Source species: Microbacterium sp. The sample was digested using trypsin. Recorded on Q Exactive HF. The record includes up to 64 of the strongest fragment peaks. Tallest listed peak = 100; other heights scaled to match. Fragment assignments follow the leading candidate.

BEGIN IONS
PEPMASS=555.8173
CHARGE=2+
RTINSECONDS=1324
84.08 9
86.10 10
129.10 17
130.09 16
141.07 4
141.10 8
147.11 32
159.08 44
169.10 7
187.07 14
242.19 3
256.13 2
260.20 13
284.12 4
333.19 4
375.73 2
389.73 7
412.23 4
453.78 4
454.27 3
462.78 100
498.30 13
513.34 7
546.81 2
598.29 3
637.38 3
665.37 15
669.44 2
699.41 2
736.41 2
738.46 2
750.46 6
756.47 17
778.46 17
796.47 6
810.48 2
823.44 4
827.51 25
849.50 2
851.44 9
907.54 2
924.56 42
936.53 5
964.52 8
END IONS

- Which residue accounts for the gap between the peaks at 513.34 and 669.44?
  The step is 156.10; arginine (R) has residue mass 156.10 and matches it.

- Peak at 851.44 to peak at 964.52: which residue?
  The gap amounts to 113.08; the matching residue is leucine or isoleucine (L/I) at residue mass 113.08.

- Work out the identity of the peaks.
    147.11 y1 +K
  260.20 y2 +L
  513.34 y5 +PGV
  669.44 y6 +R
  756.47 y7 +S
  827.51 y8 +A
  924.56 y9 +P
  462.78 y9++
  498.30 y10++ +A
  187.07 b2 +DA
  284.12 b3 +P
  598.29 b6 +ASR
  851.44 b9 +PGV
  964.52 b10 +L
  129.10 y1-H2O
  130.09 y1-NH3
  242.19 y2-H2O
  738.46 y7-H2O
  810.48 y8-NH3
  907.54 y9-NH3
  453.78 y9-H2O++
  454.27 y9-NH3++
  159.08 a2
  256.13 a3
  823.44 a9
  936.53 a10
  546.81 prec-H2O++
  141.10 internal-AP-CO
  169.10 internal-AP
  412.23 internal-PASR
  84.08 imm K-NH3
  86.10 imm L/I

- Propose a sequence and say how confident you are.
  DAPASRPGVLK
Confidence: 99%
Other contenders: n/a

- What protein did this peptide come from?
  50S ribosomal protein L15 (rplO, A0ACD4B4E9, Microbacterium maritypicum), residues 61 to 71.

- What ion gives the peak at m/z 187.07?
  The peak at m/z 187.07 is the ion b2, which here means the first 2 residues (DA), charge 1+.

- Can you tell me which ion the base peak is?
  m/z: 462.78 | Ion: y9++ | Description: the last 9 residues (PASRPGVLK), charge 2+

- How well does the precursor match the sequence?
  With a calculated m/z of 555.8169, the error comes to +0.7 ppm.